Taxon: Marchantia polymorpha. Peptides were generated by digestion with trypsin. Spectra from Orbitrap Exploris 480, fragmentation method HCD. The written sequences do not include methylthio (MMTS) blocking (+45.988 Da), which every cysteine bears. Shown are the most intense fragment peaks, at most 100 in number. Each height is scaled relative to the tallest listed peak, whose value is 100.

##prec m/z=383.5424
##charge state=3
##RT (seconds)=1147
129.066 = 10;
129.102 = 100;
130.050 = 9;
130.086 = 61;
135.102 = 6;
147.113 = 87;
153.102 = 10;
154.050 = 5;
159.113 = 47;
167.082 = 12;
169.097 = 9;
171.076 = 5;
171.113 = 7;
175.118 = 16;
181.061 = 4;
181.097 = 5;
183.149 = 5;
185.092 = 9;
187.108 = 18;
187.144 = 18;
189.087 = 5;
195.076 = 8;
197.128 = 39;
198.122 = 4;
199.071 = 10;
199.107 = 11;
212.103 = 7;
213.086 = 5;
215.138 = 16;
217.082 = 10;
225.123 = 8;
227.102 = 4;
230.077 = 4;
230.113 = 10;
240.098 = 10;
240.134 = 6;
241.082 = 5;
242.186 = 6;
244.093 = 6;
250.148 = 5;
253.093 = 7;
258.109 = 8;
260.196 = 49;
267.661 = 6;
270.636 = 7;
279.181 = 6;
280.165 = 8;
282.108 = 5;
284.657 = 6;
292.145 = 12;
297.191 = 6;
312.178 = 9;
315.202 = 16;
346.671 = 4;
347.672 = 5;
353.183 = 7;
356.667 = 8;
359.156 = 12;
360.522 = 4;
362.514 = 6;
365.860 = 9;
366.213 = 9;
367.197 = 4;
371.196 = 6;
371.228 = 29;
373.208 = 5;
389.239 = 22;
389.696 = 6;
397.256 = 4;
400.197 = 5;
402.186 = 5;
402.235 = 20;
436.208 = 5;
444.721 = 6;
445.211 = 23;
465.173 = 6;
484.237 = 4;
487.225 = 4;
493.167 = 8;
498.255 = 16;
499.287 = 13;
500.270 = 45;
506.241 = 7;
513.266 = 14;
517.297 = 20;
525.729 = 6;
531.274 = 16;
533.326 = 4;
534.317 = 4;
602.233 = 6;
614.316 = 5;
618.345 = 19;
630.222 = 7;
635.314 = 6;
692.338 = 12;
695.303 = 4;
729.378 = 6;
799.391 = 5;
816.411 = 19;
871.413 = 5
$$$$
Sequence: KSVSETQELK, near certain
Formula: C48H85N13O19; Share of listed intensity explained: 61%; Cleavages seen: 7 of 9; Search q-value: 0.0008
Fragment annotation:
ion	m/z
y1-H2O	129.102
y1-NH3	130.086
y1	147.113
int. SV-CO	159.113
int. SV-H2O	169.097
int. SV	187.108
int. SE-CO	189.087
b2-H2O	198.122
int. SE-H2O	199.071
b2-NH3	199.107
int. TQ-H2O	212.103
int. SE	217.082
int. TQ	230.113
int. QE-H2O	240.098
y2-H2O	242.186
y4-H2O²⁺	250.148
int. QE	258.109
y2	260.196
b3-H2O	297.191
b3	315.202
int. ETQ	359.156
y3-H2O	371.228
y3	389.239
b4	402.235
b8-H2O²⁺	436.208
b8²⁺	445.211
y4-H2O	499.287
y4-NH3	500.270
b5-H2O	513.266
y4	517.297
b5	531.274
b6-H2O	614.316
y5	618.345
y6-H2O	729.378
y7-H2O	816.411
b8-H2O	871.413